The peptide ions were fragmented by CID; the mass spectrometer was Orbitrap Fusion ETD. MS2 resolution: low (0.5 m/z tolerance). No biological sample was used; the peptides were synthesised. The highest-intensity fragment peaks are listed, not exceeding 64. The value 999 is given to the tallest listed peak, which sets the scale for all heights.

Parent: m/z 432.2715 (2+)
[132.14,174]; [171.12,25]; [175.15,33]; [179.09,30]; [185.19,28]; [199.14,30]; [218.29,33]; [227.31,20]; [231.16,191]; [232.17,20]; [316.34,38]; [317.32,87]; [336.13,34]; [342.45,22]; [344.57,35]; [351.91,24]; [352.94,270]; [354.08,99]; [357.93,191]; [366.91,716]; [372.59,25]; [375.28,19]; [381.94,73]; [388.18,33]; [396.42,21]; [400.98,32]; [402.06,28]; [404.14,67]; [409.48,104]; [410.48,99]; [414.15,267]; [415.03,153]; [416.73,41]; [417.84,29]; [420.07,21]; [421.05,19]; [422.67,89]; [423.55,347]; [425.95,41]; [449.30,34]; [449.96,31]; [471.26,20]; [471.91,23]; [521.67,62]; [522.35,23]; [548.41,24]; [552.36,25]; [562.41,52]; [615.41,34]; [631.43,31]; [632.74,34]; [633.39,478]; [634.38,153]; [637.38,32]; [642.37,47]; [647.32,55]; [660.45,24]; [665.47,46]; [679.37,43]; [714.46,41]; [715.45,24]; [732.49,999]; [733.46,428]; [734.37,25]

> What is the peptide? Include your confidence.
TPLHLAVL
P(correct): 0.95
Runners-up: -

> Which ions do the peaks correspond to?
132.14 y1, 171.12 a2, 199.14 b2, 231.16 y2, 317.32 b6++, 357.93 b7-H2O++, 366.91 b7++, 423.55 p-H2O++, 449.30 b4, 552.36 y5, 562.41 b5, 615.41 b6-H2O, 633.39 b6, 634.38 b6 13C, 665.47 y6, 714.46 b7-H2O, 715.45 b7-H2O 13C, 732.49 b7, 733.46 b7 13C

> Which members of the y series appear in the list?
y1, y2, y5 and y6.

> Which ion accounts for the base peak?
The peak at m/z 732.49 comes from b7, that is, the first 7 residues (TPLHLAV), charge 1+.

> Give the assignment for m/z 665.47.
m/z 665.47 = y6; the last 6 residues (LHLAVL), charge 1+.

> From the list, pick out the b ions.
b2, b4, b5, b6 and b7.